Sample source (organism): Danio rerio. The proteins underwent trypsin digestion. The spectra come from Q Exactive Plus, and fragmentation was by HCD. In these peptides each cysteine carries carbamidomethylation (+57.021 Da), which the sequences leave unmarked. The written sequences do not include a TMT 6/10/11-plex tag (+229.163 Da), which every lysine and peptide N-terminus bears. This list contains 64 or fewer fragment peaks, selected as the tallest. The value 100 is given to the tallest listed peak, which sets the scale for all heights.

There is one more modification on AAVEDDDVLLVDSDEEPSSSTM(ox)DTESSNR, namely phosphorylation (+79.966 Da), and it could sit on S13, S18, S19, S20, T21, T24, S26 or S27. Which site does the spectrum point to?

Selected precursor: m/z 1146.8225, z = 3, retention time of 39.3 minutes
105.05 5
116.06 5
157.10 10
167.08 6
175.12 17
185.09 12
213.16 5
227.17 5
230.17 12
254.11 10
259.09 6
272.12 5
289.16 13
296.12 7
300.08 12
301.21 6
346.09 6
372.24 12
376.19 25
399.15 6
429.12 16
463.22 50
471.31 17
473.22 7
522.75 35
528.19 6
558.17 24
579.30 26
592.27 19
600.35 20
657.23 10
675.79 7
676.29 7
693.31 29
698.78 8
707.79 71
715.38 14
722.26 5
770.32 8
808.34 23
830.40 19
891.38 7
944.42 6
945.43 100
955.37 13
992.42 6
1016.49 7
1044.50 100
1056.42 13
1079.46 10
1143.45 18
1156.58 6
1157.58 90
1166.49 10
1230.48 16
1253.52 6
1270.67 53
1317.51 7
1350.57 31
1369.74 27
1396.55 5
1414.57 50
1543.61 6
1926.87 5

The modified residue is S13: AAVEDDDVLLVDS(ph)DEEPSSSTM(ox)DTESSNR. Compatible with y13++ at 707.79, y12 at 1317.51 and y13 at 1414.57: S13. Not compatible: S18. It is S13, and not S19, that fits y13++ at 707.79, y11 at 1230.48 and y13 at 1414.57. What is seen for y13++ at 707.79, y10 at 1143.45 and y13 at 1414.57 fits S13 and does not fit S20.

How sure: 0.99
Interpreted peaks:
y1: 175.12
y2: 289.16
y3: 376.19
y4: 463.22
y5: 592.27
y6: 693.31
y7: 808.34
y8: 955.37
y9: 1056.42
y10: 1143.45
y11: 1230.48
y12: 1317.51
y13: 1414.57
y13++: 707.79
y14: 1543.61
b1: 301.21
b2: 372.24
b3: 471.31
b4: 600.35
b5: 715.38
b6: 830.40
b7: 945.43
b8: 1044.50
b9: 1157.58
b10: 1270.67
b11: 1369.74
y6-NH3: 676.29
y8-CH4SO: 891.38
y9-CH4SO: 992.42
y10-CH4SO: 1079.46
y11-CH4SO: 1166.49
y12-CH4SO: 1253.52
y13-CH4SO: 1350.57
y13-H2O: 1396.55
y13-CH4SO++: 675.79
y13-H2O++: 698.78
internal-PS-CO: 157.10
internal-PS-H2O: 167.08
internal-PS: 185.09
internal-VL: 213.16
internal-LL: 227.17
internal-PSS-H2O: 254.11
internal-EE: 259.09
internal-PSS: 272.12
internal-DDD: 346.09
tag ion: 230.17